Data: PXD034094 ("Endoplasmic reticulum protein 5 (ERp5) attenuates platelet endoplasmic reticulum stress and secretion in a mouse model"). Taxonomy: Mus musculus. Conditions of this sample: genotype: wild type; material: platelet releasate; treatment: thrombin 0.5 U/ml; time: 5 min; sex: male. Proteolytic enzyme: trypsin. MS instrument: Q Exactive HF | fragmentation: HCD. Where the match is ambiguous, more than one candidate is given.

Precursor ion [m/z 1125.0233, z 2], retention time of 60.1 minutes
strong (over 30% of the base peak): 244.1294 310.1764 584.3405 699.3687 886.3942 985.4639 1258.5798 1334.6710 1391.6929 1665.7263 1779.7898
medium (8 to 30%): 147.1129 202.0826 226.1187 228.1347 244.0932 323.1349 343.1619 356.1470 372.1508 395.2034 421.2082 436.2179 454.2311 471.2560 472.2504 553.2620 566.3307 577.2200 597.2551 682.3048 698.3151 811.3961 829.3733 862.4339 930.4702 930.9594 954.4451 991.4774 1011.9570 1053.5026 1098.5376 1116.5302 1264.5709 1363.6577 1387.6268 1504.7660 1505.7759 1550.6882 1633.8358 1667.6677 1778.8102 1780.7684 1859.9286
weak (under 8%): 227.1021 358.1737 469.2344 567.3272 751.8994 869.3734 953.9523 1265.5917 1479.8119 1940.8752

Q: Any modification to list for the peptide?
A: Yes, the peptide bears carbamidomethylation on C9.

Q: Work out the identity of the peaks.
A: 147.11 (y1 +K); 310.18 (y2 +Y); 553.26 (y4 +NE); 682.30 (y5 +E); 829.37 (y6 +F); 886.39 (y7 +G); 985.46 (y8 +V); 1258.58 (y10 +C(+57.02)L); 1387.63 (y11 +E); 1550.69 (y12 +Y); 1665.73 (y13 +D); 1778.81 (y14 +L); 953.95 (y15^2 +K); 228.13 (b2 +LN); 343.16 (b3 +D); 471.26 (b4 +K); 584.34 (b5 +L); 699.37 (b6 +D); 862.43 (b7 +Y); 991.48 (b8 +E); 1363.66 (b11 +C(+57.02)LV); 421.21 (y3-18); 869.37 (y7-17); 454.23 (b4-17); 566.33 (b5-18); 244.09 (internal EN); 244.13 (internal DK); 358.17 (internal NDK)

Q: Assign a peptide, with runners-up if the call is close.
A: LNDKLDYEC(+57.02)LVGFENEYK
P(correct): 0.99

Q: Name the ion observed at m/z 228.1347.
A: The m/z 228.1347 peak is b2, meaning the first 2 residues (LN), charge 1+.